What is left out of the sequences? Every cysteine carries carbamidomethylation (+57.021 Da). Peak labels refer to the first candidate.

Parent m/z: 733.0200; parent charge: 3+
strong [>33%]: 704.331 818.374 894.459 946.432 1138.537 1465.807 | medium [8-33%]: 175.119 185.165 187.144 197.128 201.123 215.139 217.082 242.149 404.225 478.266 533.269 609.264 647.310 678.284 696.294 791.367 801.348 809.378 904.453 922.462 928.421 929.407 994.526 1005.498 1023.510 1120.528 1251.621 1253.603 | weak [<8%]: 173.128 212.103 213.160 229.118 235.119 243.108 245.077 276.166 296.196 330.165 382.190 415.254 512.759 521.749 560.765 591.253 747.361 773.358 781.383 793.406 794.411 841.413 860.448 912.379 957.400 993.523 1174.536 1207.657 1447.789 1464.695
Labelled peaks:
| m/z | ion |
|---|---|
| 175.12 | y1 +R |
| 276.17 | y2 +T |
| 404.23 | y3 +Q |
| 533.27 | y4 +E |
| 647.31 | y5 +N |
| 704.33 | y6 +G |
| 818.37 | y7 +N |
| 946.43 | y8 +Q |
| 1174.54 | y10 +DL |
| 245.08 | b2 +ED |
| 609.26 | b5 +VQH |
| 696.29 | b6 +S |
| 809.38 | b7 +I |
| 922.46 | b8 +I |
| 1023.51 | b9 +T |
| 1138.54 | b10 +D |
| 1251.62 | b11 +L |
| 747.36 | b13^2+ +QN |
| 801.35 | y7-NH3 |
| 928.42 | y8-H2O |
| 929.41 | y8-NH3 |
| 521.75 | y9-NH3^2+ |
| 591.25 | b5-H2O |
| 678.28 | b6-H2O |
| 791.37 | b7-H2O |
| 904.45 | b8-H2O |
| 1005.50 | b9-H2O |
| 1120.53 | b10-H2O |
| 560.77 | b10-H2O^2+ |
| 217.08 | a2 |
| 781.38 | a7 |
| 173.13 | internal-SI-CO |
| 187.14 | internal-IT-CO |
| 197.13 | internal-IT-H2O |
| 201.12 | internal-SI |
| 215.14 | internal-IT |
| 229.12 | internal-DL |
| 242.15 | internal-LQ |
| 243.11 | internal-QN |
| 330.17 | internal-ITD |
| 415.25 | internal-SIIT |
Matches: {"EDVQHSIITDLQNGNEQTR": "99%"}
Mass error: -1.2 ppm
Bonds covered: 15 of 18
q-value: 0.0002
Species: Mus musculus
Precursor neutral mass: 2196.038 Da

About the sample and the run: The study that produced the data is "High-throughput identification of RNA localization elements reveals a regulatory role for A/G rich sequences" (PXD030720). The sample comes from Mus musculus. The sample: material: RNA pull-down eluate from differentiated neuronal cell lysate; extract: desthiobiotinylated RNA affinity purification. Protein digestion was performed with trypsin. The peptides were measured on Q Exactive HF. Fragment peaks have been charge-reduced to 1+ wherever their charge could be determined.